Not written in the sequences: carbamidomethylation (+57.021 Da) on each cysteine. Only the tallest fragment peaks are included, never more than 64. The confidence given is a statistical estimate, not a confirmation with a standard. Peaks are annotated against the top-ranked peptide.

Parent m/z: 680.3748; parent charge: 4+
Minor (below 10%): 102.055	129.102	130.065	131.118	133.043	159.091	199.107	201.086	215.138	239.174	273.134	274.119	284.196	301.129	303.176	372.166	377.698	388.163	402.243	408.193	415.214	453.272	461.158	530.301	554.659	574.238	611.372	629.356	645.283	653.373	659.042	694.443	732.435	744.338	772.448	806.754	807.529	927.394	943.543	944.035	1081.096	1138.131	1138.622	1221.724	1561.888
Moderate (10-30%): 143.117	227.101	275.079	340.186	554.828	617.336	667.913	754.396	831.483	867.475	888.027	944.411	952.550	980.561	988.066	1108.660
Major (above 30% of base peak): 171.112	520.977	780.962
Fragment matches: 780.96 = y14++, 520.98 = y14+++, 171.11 = b2, 988.07 = y18++, 831.48 = y15++, 143.12 = a2, 867.48 = y8, 754.40 = y7, 888.03 = y16++, 952.55 = y17++, 617.34 = y6, 340.19 = int(PEL), 980.56 = y9, 275.08 = int(CN), 667.91 = y12++, 1108.66 = y10, 227.10 = int(PE), 554.83 = y10++, 273.13 = int(NW-CO), 274.12 = int(LC), 301.13 = int(NW), 159.09 = Imm-W, 133.04 = Imm-C(cam), 554.66 = y15+++, 732.44 = y13++, 611.37 = y11++, 201.09 = int(AE), 461.16 = int(CNW), 453.27 = int(PELL), 215.14 = int(LT), 388.16 = int(LCN), 284.20 = b3, 530.30 = y5, 1081.10 = y19++, 102.06 = Imm-E, 772.45 = y14-NH3++, 694.44 = int(PELLKI), 402.24 = y4, 1221.72 = y11, 744.34 = b6, 199.11 = int(TP), 927.39 = b8-NH3, 944.04 = y17-NH3++, 659.04 = y18+++, 303.18 = y3, 377.70 = y7++, 1138.13 = y20++, 415.21 = int(AELT), 372.17 = int(NWA), 943.54 = y17-H2O++, 574.24 = int(LCNW)
Call: VALCNWAELTPELLKILHSQVAGR
Confidence: 0.99
Also possible: none
Chemical formula: C122H200N34O34S; Calculated mass: 2717.4687 Da; Error: +0.5 ppm; Share of listed intensity explained: 91%; Bond coverage: 20 of 23; Species: Homo sapiens; Precursor neutral mass: 2717.470 Da; Residues whose order the peaks leave open: V1-A2, A22-R24

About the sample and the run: The sample was prepared from Homo sapiens. Sample conditions: material: ejaculated spermatozoa. The proteins were cleaved with trypsin. The fragments were produced by HCD.